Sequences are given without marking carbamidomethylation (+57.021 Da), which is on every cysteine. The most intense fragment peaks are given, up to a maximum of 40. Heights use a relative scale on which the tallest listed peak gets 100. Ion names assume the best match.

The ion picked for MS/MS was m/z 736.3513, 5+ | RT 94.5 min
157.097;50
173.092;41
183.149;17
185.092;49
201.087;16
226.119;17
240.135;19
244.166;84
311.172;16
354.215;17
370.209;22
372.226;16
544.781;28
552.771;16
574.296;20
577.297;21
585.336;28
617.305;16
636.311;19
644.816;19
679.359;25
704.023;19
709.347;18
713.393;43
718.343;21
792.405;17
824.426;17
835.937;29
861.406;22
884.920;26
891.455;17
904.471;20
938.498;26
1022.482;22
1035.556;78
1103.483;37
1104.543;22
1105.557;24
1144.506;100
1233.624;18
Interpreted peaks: 244.166 = y2, 372.226 = y3, 585.336 = y5, 713.393 = y6, 938.498 = y8, 1035.556 = y9, 884.920 = y15²⁺, 1022.482 = y17²⁺, 201.087 = b2, 644.816 = b12²⁺, 354.215 = y3-H2O, 824.426 = y7-NH3, 792.405 = y14-H3PO4²⁺, 835.937 = y15-H3PO4²⁺, 577.297 = b6-H2O, 636.311 = b12-NH3²⁺, 173.092 = a2, 157.097 = PS-CO internal, 185.092 = PS internal, 226.119 = PQ internal, 679.359 = PLMIHS internal
Call: EAPSPLMIHSPQMSQFQSLTHQS[+79.9663]PPQQNVQPK
Confidence: 0.50
Other candidates: EAPSPLMIHSPQMSQFQSLT[+79.9663]HQSPPQQNVQPK (0.20); EAPSPLMIHSPQMSQFQS[+79.9663]LTHQSPPQQNVQPK (0.15)
From protein: Bromodomain-containing protein 4 (BRD4, O60885)
Neutral mass: 3676.720 Da

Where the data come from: The sample comes from Homo sapiens. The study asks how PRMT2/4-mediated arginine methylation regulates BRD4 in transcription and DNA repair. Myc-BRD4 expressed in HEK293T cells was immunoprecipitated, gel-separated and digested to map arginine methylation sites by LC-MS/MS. Experimental condition: strain: HEK293T; material: Myc-BRD4 immunoprecipitate gel band; genotype: overexpression of Myc-BRD4. Proteins were subjected to digestion with trypsin. Instrument = Orbitrap Fusion Lumos; fragmentation = HCD.